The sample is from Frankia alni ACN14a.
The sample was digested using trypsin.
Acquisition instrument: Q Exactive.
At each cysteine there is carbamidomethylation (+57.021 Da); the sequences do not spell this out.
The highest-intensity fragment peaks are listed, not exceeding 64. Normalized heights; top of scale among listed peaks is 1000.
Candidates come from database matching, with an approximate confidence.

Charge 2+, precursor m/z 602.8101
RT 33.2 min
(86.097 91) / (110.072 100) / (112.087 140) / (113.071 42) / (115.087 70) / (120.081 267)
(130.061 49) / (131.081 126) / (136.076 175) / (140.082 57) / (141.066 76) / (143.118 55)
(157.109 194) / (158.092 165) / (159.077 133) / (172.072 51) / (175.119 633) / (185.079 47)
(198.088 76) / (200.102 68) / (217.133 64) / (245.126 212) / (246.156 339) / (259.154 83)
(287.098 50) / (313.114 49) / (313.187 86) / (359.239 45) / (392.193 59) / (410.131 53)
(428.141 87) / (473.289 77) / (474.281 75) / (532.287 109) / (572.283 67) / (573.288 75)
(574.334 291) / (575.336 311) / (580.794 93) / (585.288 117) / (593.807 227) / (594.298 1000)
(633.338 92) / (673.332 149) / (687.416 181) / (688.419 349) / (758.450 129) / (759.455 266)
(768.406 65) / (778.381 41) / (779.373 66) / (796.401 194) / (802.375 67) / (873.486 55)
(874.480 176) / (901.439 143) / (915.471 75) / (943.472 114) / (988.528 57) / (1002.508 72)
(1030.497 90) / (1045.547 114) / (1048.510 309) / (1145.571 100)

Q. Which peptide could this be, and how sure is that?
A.
* RFVETYFSR, probability 99%

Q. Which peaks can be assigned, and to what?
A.
594.30,p-NH3^2
175.12,y1
1048.51,y8
120.08,imm. F
593.81,p-H2O^2
245.13,y2-NH3
796.40,b6
157.11,y1-H2O
136.08,imm. Y
158.09,y1-NH3
673.33,y5
901.44,y7
112.09,imm. R-NH3
943.47,b7
532.29,b4
633.34,b5
1030.50,b8
915.47,a7
1002.51,a8
572.28,y4
802.38,y6
779.37,b6-NH3
768.41,a6
392.19,y3-NH3
778.38,b6-H2O

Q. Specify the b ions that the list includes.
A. b4, b5, b6, b7 and b8.

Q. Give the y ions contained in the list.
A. y1, y4, y5, y6, y7 and y8.

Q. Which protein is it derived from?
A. Acetate--CoA ligase (acs, Q0RDF8), residues 524 to 532.